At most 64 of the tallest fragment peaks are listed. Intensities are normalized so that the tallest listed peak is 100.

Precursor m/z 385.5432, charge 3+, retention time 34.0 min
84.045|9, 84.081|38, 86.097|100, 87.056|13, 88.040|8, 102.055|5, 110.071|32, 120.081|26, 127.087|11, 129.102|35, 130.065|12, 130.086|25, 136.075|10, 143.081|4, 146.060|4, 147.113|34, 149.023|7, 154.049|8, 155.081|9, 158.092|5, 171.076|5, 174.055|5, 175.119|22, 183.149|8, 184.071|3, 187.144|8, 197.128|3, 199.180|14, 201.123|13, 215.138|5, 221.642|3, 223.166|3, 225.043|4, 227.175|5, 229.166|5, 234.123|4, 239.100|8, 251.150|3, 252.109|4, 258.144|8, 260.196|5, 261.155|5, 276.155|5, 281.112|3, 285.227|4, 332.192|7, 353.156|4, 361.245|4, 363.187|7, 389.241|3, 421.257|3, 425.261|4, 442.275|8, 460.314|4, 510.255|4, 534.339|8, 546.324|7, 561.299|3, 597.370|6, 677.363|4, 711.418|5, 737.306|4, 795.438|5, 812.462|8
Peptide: NDLTNHVTIK (confidence 99%)
Monoisotopic mass: 1153.6091 Da | Cleavages seen: 7 of 9 | Residues the ladder does not order: N1-L3
Peak labels:
84.045|9 [n/a], 84.081|38 [imm K-NH3], 86.097|100 [imm L/I], 87.056|13 [a1], 88.040|8 [imm D], 102.055|5 [n/a], 110.071|32 [imm H], 120.081|26 [n/a], 127.087|11 [n/a], 129.102|35 [y1-H2O], 130.065|12 [n/a], 130.086|25 [y1-NH3], 136.075|10 [n/a], 143.081|4 [n/a], 146.060|4 [n/a], 147.113|34 [y1], 149.023|7 [n/a], 154.049|8 [n/a], 155.081|9 [n/a], 158.092|5 [n/a], 171.076|5 [n/a], 174.055|5 [n/a], 175.119|22 [n/a], 183.149|8 [n/a], 184.071|3 [n/a], 187.144|8 [n/a], 197.128|3 [n/a], 199.180|14 [n/a], 201.123|13 [n/a], 215.138|5 [n/a], 221.642|3 [n/a], 223.166|3 [n/a], 225.043|4 [n/a], 227.175|5 [n/a], 229.166|5 [n/a], 234.123|4 [n/a], 239.100|8 [n/a], 251.150|3 [n/a], 252.109|4 [n/a], 258.144|8 [n/a], 260.196|5 [y2], 261.155|5 [n/a], 276.155|5 [n/a], 281.112|3 [n/a], 285.227|4 [n/a], 332.192|7 [n/a], 353.156|4 [int(TNH)], 361.245|4 [y3], 363.187|7 [n/a], 389.241|3 [n/a], 421.257|3 [n/a], 425.261|4 [n/a], 442.275|8 [n/a], 460.314|4 [y4], 510.255|4 [n/a], 534.339|8 [n/a], 546.324|7 [n/a], 561.299|3 [n/a], 597.370|6 [y5], 677.363|4 [n/a], 711.418|5 [y6], 737.306|4 [n/a], 795.438|5 [y7-NH3], 812.462|8 [y7]

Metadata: The material is from Schistosoma mansoni. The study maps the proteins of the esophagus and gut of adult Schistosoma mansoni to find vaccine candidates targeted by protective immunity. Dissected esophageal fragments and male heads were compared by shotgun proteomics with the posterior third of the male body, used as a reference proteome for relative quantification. Sample details: material: male posterior third (back end); time: adult, 45 days after mouse infection; sex: male. Cleavage enzyme: trypsin.